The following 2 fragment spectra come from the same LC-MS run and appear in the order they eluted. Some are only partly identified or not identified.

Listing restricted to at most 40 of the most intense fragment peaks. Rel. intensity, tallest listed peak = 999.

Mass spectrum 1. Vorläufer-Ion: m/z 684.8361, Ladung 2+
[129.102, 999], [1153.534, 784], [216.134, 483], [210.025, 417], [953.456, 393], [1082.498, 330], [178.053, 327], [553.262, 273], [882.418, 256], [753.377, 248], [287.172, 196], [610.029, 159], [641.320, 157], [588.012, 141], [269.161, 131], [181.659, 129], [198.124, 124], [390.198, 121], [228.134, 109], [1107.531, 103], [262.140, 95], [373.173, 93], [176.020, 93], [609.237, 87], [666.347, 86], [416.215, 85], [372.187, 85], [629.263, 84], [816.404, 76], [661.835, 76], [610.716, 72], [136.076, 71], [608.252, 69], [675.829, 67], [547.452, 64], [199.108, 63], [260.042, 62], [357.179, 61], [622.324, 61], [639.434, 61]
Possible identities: {"SKAEAESLYQS(fo)K": "highly likely"}
Modifications: formylation on S11
Formula: C58H93N15O23
Calculated monoisotopic mass: 1367.6569 Da
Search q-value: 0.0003
What each peak is: 129.102 = y1-H2O | 136.076 = immonium Y | 198.124 = b2-H2O | 199.108 = b2-NH3 | 216.134 = b2 | 262.140 = y2 | 269.161 = b3-H2O | 287.172 = b3 | 372.187 = y3-H2O | 373.173 = y3-NH3 | 390.198 = y3 | 416.215 = b4 | 553.262 = y4 | 641.320 = y11^2 | 666.347 = y5 | 675.829 = prec-H2O^2 | 753.377 = y6 | 816.404 = b8 | 882.418 = y7 | 953.456 = y8 | 1082.498 = y9 | 1107.531 = b10 | 1153.534 = y10

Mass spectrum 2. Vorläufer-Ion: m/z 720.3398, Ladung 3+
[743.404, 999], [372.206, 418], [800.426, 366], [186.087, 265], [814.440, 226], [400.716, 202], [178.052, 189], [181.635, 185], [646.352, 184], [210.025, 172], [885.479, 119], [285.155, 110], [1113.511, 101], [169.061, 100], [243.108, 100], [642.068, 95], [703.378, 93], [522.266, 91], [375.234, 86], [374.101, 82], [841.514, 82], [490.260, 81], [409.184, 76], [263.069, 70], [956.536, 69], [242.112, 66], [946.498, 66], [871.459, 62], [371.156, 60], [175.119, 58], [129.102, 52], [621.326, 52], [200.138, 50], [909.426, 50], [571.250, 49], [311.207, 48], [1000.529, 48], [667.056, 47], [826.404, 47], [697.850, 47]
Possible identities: {"GQVGGDVNVEM(ox)D(cam)AAPGVDLSR": "less likely", "GQVGGDVNVE(cam)M(ox)DAAPGVDLSR": "less likely", "GQVGGD(cam)VNVEM(ox)DAAPGVDLSR": "less likely"}
What each peak is (first sequence): 169.061 = b2-NH3 | 175.119 = y1 | 186.087 = b2 | 285.155 = b3 | 372.206 = y7^2 | 375.234 = y3 | 490.260 = y4 | 646.352 = y6 | 743.404 = y7 | 814.440 = y8 | 826.404 = b9 | 885.479 = y9 | 909.426 = y17^2

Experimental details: The sample was sourced from Mus musculus. Sample details: material: keratinocytes; genotype: Cre-inducible TurboID-MAP3K1 transgenic. Enzymatic digestion was performed using trypsin. How were the spectra acquired? On Orbitrap Eclipse, using HCD.